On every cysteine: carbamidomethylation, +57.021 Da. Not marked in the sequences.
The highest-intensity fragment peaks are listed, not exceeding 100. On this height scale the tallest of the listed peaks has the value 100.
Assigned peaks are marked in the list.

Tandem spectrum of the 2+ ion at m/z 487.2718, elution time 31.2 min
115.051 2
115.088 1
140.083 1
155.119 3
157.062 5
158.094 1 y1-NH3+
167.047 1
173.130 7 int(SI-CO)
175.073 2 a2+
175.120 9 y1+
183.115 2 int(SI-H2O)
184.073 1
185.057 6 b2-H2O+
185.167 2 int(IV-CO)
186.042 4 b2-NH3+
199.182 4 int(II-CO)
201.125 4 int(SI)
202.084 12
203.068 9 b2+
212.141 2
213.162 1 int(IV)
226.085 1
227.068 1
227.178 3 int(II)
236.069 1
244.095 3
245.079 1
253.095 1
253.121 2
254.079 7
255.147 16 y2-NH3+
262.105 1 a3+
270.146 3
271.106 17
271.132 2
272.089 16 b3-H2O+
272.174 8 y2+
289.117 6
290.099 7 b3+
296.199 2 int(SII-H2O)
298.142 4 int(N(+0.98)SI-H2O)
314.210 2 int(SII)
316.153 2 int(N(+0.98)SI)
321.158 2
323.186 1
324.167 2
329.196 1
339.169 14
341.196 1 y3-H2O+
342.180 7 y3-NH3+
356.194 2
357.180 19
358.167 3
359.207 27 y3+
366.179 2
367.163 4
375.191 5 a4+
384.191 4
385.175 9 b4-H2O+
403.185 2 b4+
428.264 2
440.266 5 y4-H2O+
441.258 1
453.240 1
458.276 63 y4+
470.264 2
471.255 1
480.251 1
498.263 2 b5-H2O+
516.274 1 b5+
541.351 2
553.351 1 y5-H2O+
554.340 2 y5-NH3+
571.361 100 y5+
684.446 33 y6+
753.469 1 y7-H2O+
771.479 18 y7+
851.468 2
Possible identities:
1) SN(+0.98)SIIVSPR 0.99
Mass error: +5.2 ppm
Explained intensity: 73%
Species: Homo sapiens
Order not fixed by the main ion series: S1-N2

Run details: The sample was obtained from Homo sapiens. Digestion protease: trypsin. For these spectra the fragmentation method was HCD.